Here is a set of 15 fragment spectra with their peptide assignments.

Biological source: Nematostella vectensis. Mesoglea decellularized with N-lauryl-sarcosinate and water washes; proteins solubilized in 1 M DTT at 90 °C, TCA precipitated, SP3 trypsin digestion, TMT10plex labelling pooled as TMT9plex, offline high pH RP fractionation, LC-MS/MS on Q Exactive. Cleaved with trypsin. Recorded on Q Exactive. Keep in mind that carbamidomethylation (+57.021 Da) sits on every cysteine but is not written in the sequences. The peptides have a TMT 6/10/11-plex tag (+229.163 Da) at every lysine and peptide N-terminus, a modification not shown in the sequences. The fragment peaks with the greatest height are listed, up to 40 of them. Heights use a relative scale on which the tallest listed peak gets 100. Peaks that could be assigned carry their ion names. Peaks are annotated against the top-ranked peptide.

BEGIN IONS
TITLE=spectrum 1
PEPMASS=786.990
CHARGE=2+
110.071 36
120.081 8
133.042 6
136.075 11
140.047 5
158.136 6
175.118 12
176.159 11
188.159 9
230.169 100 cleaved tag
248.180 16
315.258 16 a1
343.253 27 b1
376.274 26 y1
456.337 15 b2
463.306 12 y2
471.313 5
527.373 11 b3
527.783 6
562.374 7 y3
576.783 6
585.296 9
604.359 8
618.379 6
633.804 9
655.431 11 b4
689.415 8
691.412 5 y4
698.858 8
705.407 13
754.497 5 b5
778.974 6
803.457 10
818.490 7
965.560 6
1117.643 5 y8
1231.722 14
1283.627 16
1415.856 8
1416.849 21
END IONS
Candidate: ILAQVQEVSK
Certainty: very high
Other candidates: n/a
Monoisotopic mass: 1571.9652 Da
Explained intensity: 46%
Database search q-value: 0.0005

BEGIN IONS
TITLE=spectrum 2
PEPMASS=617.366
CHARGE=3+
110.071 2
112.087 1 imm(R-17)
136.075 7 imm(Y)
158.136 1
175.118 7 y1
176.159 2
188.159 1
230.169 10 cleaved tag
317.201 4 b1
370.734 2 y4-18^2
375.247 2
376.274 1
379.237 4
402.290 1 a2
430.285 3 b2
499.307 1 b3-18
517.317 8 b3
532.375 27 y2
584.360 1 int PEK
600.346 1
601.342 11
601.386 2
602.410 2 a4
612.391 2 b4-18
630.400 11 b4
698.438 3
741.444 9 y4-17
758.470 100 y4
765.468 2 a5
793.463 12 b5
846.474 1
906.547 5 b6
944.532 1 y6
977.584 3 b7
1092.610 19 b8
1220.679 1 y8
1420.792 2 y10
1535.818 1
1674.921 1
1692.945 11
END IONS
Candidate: SLSLYLADPEKR
Certainty: very high
Other candidates: n/a
Monoisotopic mass: 1849.0715 Da
Explained intensity: 84%
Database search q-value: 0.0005

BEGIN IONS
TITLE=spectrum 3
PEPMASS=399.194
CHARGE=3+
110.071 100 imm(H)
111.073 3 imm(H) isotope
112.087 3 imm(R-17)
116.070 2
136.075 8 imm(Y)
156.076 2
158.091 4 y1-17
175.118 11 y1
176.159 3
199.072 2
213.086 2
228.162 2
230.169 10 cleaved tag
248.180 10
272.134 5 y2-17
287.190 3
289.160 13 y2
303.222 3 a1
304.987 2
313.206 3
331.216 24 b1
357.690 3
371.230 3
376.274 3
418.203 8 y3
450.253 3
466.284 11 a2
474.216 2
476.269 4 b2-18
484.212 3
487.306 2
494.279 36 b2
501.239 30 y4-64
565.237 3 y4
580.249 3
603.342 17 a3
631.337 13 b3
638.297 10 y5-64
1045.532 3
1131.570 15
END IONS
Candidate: TYHM[+15.9949]ENR
Certainty: very high
Other candidates: n/a
Monoisotopic mass: 1194.5654 Da
Explained intensity: 82%
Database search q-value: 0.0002

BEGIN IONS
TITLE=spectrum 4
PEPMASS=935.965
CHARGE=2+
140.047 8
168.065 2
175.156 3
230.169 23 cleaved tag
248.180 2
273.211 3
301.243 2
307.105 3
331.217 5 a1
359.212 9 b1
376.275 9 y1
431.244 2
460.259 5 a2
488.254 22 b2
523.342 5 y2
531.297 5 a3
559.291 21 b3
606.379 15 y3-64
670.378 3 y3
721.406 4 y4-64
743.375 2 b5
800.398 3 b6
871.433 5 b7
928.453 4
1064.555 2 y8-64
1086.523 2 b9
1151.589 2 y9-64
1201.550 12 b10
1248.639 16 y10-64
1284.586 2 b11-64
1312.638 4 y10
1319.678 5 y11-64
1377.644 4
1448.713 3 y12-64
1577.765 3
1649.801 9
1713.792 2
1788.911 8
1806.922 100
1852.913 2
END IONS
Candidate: EEAPSGASQDM[+15.9949]FK
Certainty: very high
Other candidates: n/a
Monoisotopic mass: 1869.9184 Da
Explained intensity: 54%
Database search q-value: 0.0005

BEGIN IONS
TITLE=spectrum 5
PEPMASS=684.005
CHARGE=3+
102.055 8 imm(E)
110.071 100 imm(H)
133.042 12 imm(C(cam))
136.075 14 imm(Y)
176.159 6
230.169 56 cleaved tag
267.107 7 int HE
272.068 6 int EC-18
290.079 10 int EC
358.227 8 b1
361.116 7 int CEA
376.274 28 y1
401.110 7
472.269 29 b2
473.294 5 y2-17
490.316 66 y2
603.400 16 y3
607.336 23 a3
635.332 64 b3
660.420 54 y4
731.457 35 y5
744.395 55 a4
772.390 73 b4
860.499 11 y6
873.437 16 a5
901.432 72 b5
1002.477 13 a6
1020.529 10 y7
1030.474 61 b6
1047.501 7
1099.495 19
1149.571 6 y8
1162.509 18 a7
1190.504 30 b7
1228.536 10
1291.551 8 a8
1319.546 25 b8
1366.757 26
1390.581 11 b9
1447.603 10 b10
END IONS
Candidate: QNYHEECEAGINK
Certainty: very high
Other candidates: n/a
Monoisotopic mass: 2048.9991 Da
Explained intensity: 93%
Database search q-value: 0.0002

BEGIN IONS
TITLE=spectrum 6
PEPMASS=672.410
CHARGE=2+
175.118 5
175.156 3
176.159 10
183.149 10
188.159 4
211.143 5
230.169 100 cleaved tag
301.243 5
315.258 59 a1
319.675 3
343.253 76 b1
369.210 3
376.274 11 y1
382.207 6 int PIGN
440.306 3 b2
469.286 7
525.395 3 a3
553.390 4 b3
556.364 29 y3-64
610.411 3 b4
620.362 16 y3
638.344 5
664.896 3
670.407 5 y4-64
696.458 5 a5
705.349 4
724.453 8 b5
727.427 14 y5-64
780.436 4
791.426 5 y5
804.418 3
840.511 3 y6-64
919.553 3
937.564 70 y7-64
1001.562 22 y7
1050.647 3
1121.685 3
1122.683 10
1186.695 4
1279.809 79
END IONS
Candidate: IPIGNPM[+15.9949]K
Certainty: very high
Other candidates: n/a
Monoisotopic mass: 1342.8048 Da
Explained intensity: 72%
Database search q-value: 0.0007

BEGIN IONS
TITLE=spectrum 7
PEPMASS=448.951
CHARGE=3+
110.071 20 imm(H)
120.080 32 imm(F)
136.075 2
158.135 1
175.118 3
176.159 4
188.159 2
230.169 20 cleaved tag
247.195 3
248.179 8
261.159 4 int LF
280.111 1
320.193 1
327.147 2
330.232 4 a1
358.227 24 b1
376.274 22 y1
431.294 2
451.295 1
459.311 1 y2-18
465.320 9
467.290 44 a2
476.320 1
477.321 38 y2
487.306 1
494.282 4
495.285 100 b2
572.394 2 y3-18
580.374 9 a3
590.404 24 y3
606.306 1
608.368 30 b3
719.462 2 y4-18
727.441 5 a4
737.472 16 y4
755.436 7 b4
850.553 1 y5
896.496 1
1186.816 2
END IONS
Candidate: QHLFLTK
Certainty: very high
Other candidates: n/a
Monoisotopic mass: 1343.8331 Da
Explained intensity: 89%
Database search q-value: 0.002

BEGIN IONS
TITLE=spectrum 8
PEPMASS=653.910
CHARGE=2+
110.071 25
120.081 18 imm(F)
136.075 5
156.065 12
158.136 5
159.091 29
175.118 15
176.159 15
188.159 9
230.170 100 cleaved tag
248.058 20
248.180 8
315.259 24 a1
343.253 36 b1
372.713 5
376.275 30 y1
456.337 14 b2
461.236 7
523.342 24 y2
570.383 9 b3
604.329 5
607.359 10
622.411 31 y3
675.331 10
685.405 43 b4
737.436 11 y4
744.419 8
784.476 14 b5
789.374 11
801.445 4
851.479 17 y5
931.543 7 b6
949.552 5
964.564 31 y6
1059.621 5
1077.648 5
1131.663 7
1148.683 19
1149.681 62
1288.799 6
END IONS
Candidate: ILNDVFK
Certainty: very high
Other candidates: n/a
Monoisotopic mass: 1305.8062 Da
Explained intensity: 57%
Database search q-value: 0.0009

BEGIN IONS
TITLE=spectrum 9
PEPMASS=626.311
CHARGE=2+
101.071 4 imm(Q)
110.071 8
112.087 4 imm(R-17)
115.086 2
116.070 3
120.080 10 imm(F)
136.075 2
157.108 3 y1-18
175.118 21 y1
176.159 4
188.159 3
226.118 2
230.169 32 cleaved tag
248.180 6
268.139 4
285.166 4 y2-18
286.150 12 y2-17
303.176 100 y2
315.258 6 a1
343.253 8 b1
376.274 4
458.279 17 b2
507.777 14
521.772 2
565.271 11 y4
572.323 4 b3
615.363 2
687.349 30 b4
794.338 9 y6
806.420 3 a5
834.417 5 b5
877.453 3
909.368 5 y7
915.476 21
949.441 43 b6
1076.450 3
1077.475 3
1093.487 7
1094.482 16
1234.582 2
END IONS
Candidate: IDNDFDQR
Certainty: very high
Other candidates: n/a
Monoisotopic mass: 1250.6094 Da
Explained intensity: 75%
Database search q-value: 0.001

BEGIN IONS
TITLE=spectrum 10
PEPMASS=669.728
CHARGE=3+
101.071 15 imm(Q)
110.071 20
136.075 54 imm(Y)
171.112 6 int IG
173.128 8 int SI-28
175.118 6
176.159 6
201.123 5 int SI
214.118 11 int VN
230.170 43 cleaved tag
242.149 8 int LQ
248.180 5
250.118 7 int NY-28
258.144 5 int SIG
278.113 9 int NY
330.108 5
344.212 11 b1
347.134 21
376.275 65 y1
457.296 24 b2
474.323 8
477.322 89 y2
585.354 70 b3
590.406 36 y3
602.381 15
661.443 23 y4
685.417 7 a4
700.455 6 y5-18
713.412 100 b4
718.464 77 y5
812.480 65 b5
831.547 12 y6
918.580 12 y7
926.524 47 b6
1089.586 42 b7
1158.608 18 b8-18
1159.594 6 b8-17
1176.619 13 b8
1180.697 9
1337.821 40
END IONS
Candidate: NLQQVNYSIGALTK
Certainty: very high
Other candidates: n/a
Monoisotopic mass: 2006.1566 Da
Explained intensity: 87%
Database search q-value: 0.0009

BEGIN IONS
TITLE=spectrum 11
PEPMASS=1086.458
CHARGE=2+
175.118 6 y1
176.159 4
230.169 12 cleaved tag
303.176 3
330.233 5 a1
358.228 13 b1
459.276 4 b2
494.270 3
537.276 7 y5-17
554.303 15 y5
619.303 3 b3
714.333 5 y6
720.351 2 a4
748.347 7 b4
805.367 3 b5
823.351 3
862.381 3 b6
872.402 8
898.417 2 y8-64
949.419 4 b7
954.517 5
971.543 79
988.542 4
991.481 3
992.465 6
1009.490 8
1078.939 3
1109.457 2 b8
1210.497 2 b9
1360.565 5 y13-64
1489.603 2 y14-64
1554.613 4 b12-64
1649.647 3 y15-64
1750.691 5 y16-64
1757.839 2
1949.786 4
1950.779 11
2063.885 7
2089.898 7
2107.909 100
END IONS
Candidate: QTCEGGSCTM[+15.9949]TCPPNAR
Certainty: very high
Other candidates: n/a
Monoisotopic mass: 2170.9067 Da
Explained intensity: 31%
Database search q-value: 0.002

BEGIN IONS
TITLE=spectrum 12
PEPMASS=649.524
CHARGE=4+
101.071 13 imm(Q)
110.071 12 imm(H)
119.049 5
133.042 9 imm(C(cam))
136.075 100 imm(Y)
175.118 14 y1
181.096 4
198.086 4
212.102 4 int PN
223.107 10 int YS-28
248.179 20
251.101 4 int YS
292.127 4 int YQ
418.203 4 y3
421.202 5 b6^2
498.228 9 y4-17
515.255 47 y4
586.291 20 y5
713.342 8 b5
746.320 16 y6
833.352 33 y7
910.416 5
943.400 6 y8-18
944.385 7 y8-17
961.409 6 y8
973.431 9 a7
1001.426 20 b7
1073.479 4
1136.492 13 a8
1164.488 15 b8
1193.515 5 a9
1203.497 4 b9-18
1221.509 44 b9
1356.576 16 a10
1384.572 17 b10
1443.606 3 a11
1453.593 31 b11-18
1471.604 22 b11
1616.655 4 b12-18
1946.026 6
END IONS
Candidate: HGSSDQCYGYSYQSCAPNER
Certainty: very high
Other candidates: n/a
Monoisotopic mass: 2594.0753 Da
Explained intensity: 92%
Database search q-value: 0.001

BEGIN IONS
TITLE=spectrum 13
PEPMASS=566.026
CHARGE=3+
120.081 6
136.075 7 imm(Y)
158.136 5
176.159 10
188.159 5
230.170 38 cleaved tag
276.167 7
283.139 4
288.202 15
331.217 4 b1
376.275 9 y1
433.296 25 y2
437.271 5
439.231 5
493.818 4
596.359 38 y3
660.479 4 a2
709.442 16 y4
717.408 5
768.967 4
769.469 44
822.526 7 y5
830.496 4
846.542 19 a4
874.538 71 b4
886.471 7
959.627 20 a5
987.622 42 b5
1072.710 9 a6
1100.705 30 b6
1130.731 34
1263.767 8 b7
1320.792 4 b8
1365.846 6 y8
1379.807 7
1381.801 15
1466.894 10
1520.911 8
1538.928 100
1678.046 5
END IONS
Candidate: TKGEIIYGK
Certainty: very high
Other candidates: n/a
Monoisotopic mass: 1695.0539 Da
Explained intensity: 54%
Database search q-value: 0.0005

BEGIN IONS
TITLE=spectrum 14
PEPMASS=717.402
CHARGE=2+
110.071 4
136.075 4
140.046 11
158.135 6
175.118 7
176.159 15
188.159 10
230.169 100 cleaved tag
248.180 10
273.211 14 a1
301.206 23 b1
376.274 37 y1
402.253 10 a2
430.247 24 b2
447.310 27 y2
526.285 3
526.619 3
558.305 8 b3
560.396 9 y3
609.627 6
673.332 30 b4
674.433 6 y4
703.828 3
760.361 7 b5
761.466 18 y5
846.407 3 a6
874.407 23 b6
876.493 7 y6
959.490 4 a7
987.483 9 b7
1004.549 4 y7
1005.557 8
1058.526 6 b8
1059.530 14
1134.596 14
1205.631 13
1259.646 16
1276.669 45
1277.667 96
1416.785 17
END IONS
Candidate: AEQDSNIAK
Certainty: very high
Other candidates: n/a
Monoisotopic mass: 1432.7928 Da
Explained intensity: 55%
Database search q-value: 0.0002

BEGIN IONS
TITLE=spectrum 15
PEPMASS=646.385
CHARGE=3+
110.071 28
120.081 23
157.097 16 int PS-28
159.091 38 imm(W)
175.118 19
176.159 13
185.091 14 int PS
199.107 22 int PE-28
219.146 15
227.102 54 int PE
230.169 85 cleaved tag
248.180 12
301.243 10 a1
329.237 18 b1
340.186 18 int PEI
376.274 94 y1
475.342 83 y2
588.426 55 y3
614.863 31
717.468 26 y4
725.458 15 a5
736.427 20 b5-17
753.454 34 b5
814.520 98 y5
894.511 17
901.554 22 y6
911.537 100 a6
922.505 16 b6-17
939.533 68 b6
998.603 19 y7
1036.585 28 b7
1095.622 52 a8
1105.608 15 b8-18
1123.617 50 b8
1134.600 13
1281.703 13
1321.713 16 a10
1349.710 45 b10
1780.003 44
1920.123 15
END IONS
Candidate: VRPNGWPSPEIVK
Certainty: very high
Other candidates: n/a
Monoisotopic mass: 1936.1300 Da
Explained intensity: 82%
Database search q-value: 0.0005